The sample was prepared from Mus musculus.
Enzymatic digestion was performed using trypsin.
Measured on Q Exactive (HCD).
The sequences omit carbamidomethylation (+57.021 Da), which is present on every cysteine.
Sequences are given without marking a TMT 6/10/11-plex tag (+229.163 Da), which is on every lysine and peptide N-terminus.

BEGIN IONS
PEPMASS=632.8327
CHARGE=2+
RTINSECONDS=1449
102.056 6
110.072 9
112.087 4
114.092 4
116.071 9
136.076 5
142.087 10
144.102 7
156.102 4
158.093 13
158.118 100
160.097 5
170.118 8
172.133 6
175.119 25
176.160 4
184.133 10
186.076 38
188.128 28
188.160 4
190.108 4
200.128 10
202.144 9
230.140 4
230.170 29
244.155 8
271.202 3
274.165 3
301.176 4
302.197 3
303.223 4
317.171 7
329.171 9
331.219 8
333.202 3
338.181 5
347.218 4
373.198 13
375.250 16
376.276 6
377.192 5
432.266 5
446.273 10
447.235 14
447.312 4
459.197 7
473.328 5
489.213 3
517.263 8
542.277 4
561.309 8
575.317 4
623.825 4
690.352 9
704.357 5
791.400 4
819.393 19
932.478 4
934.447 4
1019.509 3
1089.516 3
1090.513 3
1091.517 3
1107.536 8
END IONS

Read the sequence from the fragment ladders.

The neutral mass calculated from the precursor m/z 632.8327 and charge 2+ is 1263.651 Da.

Reading the y ions from the C-terminus, with water plus a proton (19.018) as the start:
y1 175.119: +156.101 = R
y ion 446.273: +271.154 = a gap of unknown composition
y ion 575.317: +129.044 = E
y ion 704.357: +129.040 = E
y ion 934.447: +230.090 = tentatively E + T, or M + V, order unknown
Between the last y ion and the whole peptide (MH+): 330.21 = T with the terminal +229.16

b series, reading in from the N-terminus, initial value a proton (1.007):
b1 331.219: +330.212 = T with the terminal +229.16
b2 432.266: +101.047 = T
b3 561.309: +129.043 = E
b4 690.352: +129.043 = E
b5 819.393: +129.041 = E
b6 932.478: +113.085 = L/I
b7 1019.509: +87.031 = S
What is left from the last b ion to MH+ less water: 227.14 = tentatively A + R, or L/I + N, or Q + V, order unknown

The complement of y 175.119 lies 71.04 from b 1019.509: A

The spectrum matches TTEEELSAR, whose calculated mass is 1263.651 Da. Telling L from I takes more than these masses.

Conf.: 99%
Fragment annotation: E immonium at 102.056 | R-NH3 immonium at 112.087 | y1-NH3 at 158.093 | y1 at 175.119 | whole tag at 230.170 | a1 at 303.223 | b1 at 331.219 | b2 at 432.266 | y4 at 446.273 | b3 at 561.309 | y5 at 575.317 | precursor-H2O 2+ at 623.825 | b4 at 690.352 | y6 at 704.357 | a5 at 791.400 | b5 at 819.393 | b6 at 932.478 | y8 at 934.447 | b7 at 1019.509